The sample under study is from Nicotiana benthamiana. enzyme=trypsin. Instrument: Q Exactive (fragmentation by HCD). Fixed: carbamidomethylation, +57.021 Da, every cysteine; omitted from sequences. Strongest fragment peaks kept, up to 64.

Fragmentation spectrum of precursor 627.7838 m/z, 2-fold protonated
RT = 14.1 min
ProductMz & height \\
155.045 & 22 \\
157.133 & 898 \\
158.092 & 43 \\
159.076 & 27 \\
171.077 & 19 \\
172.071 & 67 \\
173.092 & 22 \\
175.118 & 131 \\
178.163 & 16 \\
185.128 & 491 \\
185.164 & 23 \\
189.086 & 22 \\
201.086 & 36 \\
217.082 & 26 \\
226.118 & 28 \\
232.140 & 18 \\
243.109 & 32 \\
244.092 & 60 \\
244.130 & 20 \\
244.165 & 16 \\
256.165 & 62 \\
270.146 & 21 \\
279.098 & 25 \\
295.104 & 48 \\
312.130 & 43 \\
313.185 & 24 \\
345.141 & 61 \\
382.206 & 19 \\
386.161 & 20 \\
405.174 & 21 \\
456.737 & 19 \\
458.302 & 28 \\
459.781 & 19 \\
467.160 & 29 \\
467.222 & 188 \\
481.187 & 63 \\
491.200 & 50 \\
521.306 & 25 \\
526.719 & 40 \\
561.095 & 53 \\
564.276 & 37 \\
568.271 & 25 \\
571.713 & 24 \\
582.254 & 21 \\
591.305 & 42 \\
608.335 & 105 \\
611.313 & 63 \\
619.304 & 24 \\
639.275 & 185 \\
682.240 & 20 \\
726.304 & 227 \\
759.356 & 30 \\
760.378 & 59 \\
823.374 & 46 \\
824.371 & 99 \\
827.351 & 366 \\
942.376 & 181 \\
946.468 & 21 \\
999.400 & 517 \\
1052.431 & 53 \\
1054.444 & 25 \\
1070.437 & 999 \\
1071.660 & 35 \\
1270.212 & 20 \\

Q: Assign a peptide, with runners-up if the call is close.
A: AIAGDTSGDYER 99%

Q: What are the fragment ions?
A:
| m/z | ion |
|---|---|
| 157.133 | a2 |
| 158.092 | y1-NH3 |
| 171.077 | internal TS-H2O |
| 175.118 | y1 |
| 185.128 | b2 |
| 189.086 | internal TS |
| 217.082 | internal DT |
| 244.092 | internal AGD |
| 256.165 | b3 |
| 279.098 | internal DY |
| 313.185 | b4 |
| 345.141 | internal AGDT |
| 405.174 | y7-H2O++ |
| 467.222 | y3 |
| 491.200 | y9-H2O++ |
| 526.719 | y10-H2O++ |
| 582.254 | y4 |
| 639.275 | y5 |
| 726.304 | y6 |
| 827.351 | y7 |
| 942.376 | y8 |
| 999.400 | y9 |
| 1052.431 | y10-H2O |
| 1070.437 | y10 |

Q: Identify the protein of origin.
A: Annexin (LOC104238394, A0A1U7XN46, Nicotiana sylvestris), residues 294 to 305; the same sequence is also encoded elsewhere (other genes: 2).

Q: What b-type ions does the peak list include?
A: b2, b3 and b4.

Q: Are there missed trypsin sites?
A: No missed sites.

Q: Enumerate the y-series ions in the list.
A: y1, y3, y4, y5, y6, y7, y8, y9 and y10.